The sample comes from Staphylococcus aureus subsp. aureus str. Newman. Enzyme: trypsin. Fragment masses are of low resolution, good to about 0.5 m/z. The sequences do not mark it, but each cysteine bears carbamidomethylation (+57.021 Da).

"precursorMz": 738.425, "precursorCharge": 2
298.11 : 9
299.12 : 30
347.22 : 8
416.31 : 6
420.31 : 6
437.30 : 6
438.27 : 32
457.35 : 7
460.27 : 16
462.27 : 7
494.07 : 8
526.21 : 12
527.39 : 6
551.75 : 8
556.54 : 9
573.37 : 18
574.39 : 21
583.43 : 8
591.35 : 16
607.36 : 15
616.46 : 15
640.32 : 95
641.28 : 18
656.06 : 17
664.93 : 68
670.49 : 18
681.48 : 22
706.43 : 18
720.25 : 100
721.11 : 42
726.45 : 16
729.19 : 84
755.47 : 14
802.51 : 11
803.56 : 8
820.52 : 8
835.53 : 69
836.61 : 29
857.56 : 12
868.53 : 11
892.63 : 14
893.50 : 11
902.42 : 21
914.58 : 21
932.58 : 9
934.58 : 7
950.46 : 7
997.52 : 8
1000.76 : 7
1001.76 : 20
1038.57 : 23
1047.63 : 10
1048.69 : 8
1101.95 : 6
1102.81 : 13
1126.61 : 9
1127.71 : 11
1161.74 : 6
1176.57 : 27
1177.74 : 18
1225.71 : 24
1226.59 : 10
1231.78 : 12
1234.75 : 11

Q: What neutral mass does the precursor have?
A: With 1.00728 as the proton mass, (m/z − 1.00728) × 2 = 1474.835 Da.

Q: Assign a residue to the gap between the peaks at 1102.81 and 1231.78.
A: The step is 128.97; glutamate (E) has residue mass 129.04 and matches it.

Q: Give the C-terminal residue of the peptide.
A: K, that is, lysine.

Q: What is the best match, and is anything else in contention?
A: FPETSGIGIK[Label:13C(6)15N(2)]PVSK[Label:13C(6)15N(2)] (firm)

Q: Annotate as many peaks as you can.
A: 438.27: y4, 574.39: y5, 857.56: y8, 914.58: y9, 1001.76: y10, 1102.81: y11, 551.75: y11^2, 1231.78: y12, 616.46: y12^2, 664.93: y13^2, 902.42: b9, 1038.57: b10, 1234.75: b12, 670.49: y6-NH3, 726.45: y7-H2O, 457.35: b4-H2O, 591.35: a6, 729.19: precursor-H2O^2